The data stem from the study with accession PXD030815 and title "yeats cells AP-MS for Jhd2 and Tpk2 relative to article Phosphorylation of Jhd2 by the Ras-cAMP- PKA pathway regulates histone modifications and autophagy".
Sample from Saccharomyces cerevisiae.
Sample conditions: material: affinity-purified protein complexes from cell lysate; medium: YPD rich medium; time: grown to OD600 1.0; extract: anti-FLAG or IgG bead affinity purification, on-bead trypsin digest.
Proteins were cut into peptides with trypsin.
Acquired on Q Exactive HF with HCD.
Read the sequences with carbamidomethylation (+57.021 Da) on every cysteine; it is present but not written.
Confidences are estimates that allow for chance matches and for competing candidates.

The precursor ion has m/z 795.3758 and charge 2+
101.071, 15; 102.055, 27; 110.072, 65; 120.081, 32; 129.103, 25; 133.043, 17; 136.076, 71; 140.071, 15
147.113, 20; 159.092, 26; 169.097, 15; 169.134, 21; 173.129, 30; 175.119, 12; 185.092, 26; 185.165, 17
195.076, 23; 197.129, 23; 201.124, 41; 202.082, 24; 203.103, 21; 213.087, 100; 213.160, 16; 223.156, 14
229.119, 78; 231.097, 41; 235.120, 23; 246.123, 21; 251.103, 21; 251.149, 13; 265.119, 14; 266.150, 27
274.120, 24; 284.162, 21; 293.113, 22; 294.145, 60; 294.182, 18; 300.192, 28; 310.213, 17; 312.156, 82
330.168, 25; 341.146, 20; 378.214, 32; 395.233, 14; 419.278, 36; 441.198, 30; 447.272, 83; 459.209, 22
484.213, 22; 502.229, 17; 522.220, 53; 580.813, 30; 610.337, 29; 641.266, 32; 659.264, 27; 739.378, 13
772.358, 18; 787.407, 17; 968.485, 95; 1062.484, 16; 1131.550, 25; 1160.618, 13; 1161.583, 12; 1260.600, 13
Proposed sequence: ETVEYPVLHPDQY (99%)
Mods: none
Molecular formula: C73H104N16O24
Monoisotopic mass: 1588.7409 Da
Intensity explained: 46%
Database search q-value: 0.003
Neutral mass: 1588.737 Da
Termini: one end was not made by the enzyme
Stretches of unproven order: E1-T2, P6-V7, L8-H9, P10-Y13
Ions assigned:
101.071 → immonium Q
102.055 → a1
110.072 → immonium H
136.076 → immonium Y
203.103 → a2
213.087 → b2-H2O
231.097 → b2
293.113 → y2-NH3
310.213 → internal-PVL
312.156 → b3-H2O
330.168 → b3
341.146 → internal-PDQ
441.198 → b4-H2O
447.272 → internal-PVLH
459.209 → b4
522.220 → y4
641.266 → y5-H2O
772.358 → y6
968.485 → y8
1131.550 → y9
1260.600 → y10